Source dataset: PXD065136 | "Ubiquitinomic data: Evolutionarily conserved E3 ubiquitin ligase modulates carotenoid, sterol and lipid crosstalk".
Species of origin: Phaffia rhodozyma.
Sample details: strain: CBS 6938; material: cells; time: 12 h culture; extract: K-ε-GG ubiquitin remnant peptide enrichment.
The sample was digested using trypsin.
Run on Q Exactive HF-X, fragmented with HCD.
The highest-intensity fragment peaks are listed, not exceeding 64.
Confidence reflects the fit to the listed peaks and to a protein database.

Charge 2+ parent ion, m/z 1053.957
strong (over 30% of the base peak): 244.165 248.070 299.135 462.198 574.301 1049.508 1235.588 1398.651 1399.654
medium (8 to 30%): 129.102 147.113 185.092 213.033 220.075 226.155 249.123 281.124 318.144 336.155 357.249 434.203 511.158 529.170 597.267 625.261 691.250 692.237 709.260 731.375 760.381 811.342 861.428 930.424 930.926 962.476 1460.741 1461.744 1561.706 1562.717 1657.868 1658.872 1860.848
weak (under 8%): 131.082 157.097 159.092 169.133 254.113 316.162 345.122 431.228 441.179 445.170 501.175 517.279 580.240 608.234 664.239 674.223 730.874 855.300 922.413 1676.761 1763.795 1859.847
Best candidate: SC(cam)PSNYYWSTTWGC(cam)IPK
Probability: 99%
Modified residues: carbamidomethylation on C2 and carbamidomethylation on C14
Formula: C95H131N23O28S2
Cleavages seen: 14 of 16
From protein: Uncharacterized protein (A0A0F7SHM0)
Position in protein: 153-169
Species: Phaffia rhodozyma
Neutral mass: 2105.899 Da
Fragment matches: y1-H2O 129.102 | y1 147.113 | internal PS-CO 157.097 | imm(W) 159.092 | internal PS 185.092 | a2 220.075 | y2-H2O 226.155 | y2 244.165 | b2 248.070 | internal PSN-H2O 281.124 | internal PSN 299.135 | b3 345.122 | y3 357.249 | internal NYY 441.179 | internal PSNY 462.198 | y4 517.279 | b5-NH3 529.170 | y5 574.301 | internal PSNYY 625.261 | b6-H2O 691.250 | b6-NH3 692.237 | b6 709.260 | y6 760.381 | internal PSNYYW 811.342 | b7-NH3 855.300 | y7 861.428 | y15++ 930.424 | y15++ M+1 930.926 | y8 962.476 | y9 1049.508 | y10 1235.588 | y11 1398.651 | y11 M+1 1399.654 | y12 1561.706 | y12 M+1 1562.717 | y15 1859.847